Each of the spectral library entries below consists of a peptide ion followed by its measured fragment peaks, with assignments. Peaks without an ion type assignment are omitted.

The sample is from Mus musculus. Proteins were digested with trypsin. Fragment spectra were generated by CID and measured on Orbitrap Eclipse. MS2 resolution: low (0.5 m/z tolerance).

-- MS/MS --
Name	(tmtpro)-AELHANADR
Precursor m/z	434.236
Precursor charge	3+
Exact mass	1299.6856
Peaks
175.03;13 (y1)
342.30;48 (y6(2+))
361.07;7 (y3)
376.26;5 (b1)
378.38;82 (b4(2+))
398.87;100 (y7(2+))
475.36;36 (y4)
505.41;83 (b2)
546.49;94 (y5)
563.92;60 (b8(2+))
590.40;4 (a3)
618.30;62 (b3)
619.23;17 (b3 13C)
683.32;9 (y6)
684.23;3 (y6 13C)
ID confidence: confident

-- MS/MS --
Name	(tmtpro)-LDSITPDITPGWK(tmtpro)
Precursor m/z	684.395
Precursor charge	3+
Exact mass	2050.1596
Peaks
396.48;85 (y4(2+))
446.94;17 (y5(2+))
451.32;28 (y1)
452.42;8 (y1 13C)
523.83;2 (b7(2+))
580.82;29 (b8(2+))
609.56;24 (y8(2+))
622.06;7 (b9-H2O(2+))
631.17;100 (b9(2+))
637.43;10 (y2)
638.45;3 (y2 13C)
660.01;2 (y9(2+))
670.54;5 (b10-H2O(2+))
694.41;7 (y3)
695.39;2 (y3 13C)
733.48;6 (b4)
734.44;3 (b4 13C)
791.47;60 (y4)
792.46;27 (y4 13C)
800.87;13 (b12(2+))
834.49;25 (b5)
835.61;13 (b5 13C)
892.55;9 (y5)
1046.57;2 (b7)
1159.70;11 (b8)
1160.67;6 (b8 13C)
1260.59;29 (b9)
1261.61;24 (b9 13C)
1414.79;2 (b11)
ID confidence: confident

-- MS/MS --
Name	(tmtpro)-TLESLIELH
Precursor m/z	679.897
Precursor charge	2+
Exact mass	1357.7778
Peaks
269.18;12 (y2)
380.19;4 (y3-H2O)
511.39;3 (y4)
519.44;4 (b2)
670.89;27 (precursor-H2O(2+))
711.40;6 (y6)
717.44;9 (b4-H2O)
735.47;13 (b4)
820.45;2 (a5)
830.57;10 (b5-H2O)
848.48;43 (b5)
849.33;3 (b5 13C)
961.56;31 (b6)
962.57;2 (b6 13C)
1090.61;82 (b7)
1091.58;4 (b7 13C)
1175.67;4 (a8)
1185.64;3 (b8-H2O)
1203.59;100 (b8)
1204.46;18 (b8 13C)
ID confidence: confident